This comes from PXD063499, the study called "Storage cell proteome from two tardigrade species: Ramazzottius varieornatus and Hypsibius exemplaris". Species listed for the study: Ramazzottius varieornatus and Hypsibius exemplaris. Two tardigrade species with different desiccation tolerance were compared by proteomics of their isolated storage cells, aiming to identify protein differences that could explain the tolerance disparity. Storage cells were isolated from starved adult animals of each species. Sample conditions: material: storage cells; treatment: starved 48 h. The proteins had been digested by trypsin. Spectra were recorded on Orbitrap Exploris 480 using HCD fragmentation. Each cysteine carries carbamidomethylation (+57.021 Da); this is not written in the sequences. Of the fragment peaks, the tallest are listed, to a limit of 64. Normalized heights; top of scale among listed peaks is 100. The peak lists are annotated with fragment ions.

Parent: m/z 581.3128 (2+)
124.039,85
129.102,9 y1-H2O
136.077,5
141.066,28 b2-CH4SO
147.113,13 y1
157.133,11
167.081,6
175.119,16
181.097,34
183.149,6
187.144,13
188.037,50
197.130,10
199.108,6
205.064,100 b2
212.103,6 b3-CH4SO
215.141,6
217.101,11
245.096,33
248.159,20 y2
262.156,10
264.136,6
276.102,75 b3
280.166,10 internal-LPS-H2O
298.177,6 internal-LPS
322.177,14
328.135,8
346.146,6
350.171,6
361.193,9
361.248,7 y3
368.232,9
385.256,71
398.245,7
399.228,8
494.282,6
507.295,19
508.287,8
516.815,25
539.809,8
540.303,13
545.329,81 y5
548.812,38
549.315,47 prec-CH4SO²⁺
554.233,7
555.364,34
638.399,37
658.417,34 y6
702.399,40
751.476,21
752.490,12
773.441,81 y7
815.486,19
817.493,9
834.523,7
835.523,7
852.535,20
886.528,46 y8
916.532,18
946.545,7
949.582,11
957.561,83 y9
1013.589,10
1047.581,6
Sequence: GM[Oxidation]AIDLPSITK - confident, 99%
Formula: C50H88N12O17S | Theoretical neutral mass: 1160.6111 Da | Mass error: -0.1 ppm | Bonds covered: 8 of 10 | Organism: Ramazzottius varieornatus | Measured neutral mass: 1160.611 Da | Order not fixed by the main ion series: G1-M2, P7-S8